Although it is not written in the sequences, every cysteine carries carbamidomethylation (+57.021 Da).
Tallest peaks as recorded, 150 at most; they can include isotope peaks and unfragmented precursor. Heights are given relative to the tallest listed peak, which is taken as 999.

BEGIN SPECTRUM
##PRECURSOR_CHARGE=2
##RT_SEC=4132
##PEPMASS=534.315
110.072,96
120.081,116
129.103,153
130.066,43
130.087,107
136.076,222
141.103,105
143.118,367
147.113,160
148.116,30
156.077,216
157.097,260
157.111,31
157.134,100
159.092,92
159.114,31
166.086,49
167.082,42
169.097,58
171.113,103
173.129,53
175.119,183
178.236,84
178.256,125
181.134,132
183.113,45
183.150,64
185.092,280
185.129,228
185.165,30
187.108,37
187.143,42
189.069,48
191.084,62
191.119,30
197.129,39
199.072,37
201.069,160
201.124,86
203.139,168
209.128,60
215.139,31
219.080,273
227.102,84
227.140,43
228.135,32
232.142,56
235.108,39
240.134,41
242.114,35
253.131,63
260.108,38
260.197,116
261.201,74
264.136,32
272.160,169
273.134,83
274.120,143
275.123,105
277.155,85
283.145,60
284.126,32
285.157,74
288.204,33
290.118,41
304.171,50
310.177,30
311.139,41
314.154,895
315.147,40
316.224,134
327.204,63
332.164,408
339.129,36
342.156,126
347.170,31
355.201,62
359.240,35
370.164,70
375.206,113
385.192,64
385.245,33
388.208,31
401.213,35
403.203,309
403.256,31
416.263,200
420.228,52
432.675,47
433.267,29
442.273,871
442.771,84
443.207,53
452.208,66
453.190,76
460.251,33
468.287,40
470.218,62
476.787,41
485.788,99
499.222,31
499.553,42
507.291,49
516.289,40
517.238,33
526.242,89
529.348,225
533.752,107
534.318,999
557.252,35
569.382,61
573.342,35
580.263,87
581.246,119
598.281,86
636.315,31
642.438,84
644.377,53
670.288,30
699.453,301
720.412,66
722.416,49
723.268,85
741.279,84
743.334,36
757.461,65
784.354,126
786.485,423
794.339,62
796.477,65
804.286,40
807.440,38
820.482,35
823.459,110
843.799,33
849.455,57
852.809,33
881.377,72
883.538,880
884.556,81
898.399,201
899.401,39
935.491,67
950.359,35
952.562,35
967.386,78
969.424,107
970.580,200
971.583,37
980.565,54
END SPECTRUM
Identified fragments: 157.097 -> a2; 167.082 -> b2-H2O; 175.119 -> y1; 185.092 -> b2; 242.114 -> PSG internal; 264.136 -> b3-H2O; 288.204 -> y2; 355.201 -> PSGL internal; 359.240 -> y3; 416.263 -> y4; 433.267 -> y9-H2O++; 442.273 -> y9++; 442.771 -> y9++ 13C; 476.787 -> y10-H2O++; 485.788 -> y10++; 529.348 -> y5; 534.318 -> precursor++; 699.453 -> y7; 786.485 -> y8; 883.538 -> y9; 952.562 -> y10-H2O
Best candidate: PSPSGLLGALR
Probability: 0.99
Mods: none | Elemental formula: C47H82N14O14 | Theoretical neutral mass: 1066.6135 Da | Intensity explained: 31% | Cleavages seen: 9 of 10 | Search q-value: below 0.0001 | Observed mass: 1066.615 Da | Order not fixed by the main ion series: G5-L6

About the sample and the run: organism=Moorella thermoacetica ATCC 39073. Conditions of this sample: strain: ATCC 39073. The protein sample was treated with trypsin for digestion. Note that the data were acquired on Orbitrap Fusion Lumos with HCD fragmentation.